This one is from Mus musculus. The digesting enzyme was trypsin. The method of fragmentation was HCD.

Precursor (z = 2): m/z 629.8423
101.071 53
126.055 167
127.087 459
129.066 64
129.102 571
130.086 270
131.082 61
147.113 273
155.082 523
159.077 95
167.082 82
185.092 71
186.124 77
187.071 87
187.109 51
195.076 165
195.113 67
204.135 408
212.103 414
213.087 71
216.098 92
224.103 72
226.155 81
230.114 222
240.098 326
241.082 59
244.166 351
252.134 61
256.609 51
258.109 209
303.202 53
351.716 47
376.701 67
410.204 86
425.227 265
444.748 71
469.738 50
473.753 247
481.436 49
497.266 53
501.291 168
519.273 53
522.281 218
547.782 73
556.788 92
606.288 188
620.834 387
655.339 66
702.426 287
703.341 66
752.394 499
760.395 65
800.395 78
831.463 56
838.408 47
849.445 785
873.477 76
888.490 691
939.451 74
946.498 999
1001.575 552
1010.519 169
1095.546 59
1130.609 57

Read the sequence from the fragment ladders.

Taking the precursor at m/z 629.8423 with its charge of 2+, we get a neutral mass of 1257.670 Da.

y series (read from the C-terminus; start 19.018, water plus a proton):
y1 147.113: +128.095 = K
y2 204.135: +57.022 = G
y3 303.202: +99.067 = V
y ion 702.426: +399.224 = an unresolved gap
y ion 831.463: +129.037 = E
y ion 888.490: +57.027 = G
y ion 1001.575: +113.085 = L/I
y ion 1130.609: +129.034 = E
Last y -> MH+ (whole peptide): 128.07 = Q

Partial sequence: QELGE[399.224 Da]VGK. L is written for L/I.

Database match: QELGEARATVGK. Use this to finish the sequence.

- ARAT: calculated 399.223, observed 399.224
Whole peptide: calculated 1257.668 Da, measured 1257.670.

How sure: 99%
Assignments: a1+ = 101.071; y1-H2O+ = 129.102; y1-NH3+ = 130.086; y1+ = 147.113; y2-H2O+ = 186.124; y2-NH3+ = 187.109; y2+ = 204.135; a2+ = 230.114; b2-H2O+ = 240.098; b2-NH3+ = 241.082; b2+ = 258.109; y3+ = 303.202; y7++ = 351.716; b4-H2O+ = 410.204; y9++ = 444.748; b9-H2O++ = 469.738; y10++ = 501.291; b10-H2O++ = 519.273; b11-H2O++ = 547.782; b11++ = 556.788; p-H2O++ = 620.834; y7+ = 702.426; y8+ = 831.463; b8-NH3+ = 838.408; y9+ = 888.490; b9-NH3+ = 939.451; y10+ = 1001.575; b11-NH3+ = 1095.546; y11+ = 1130.609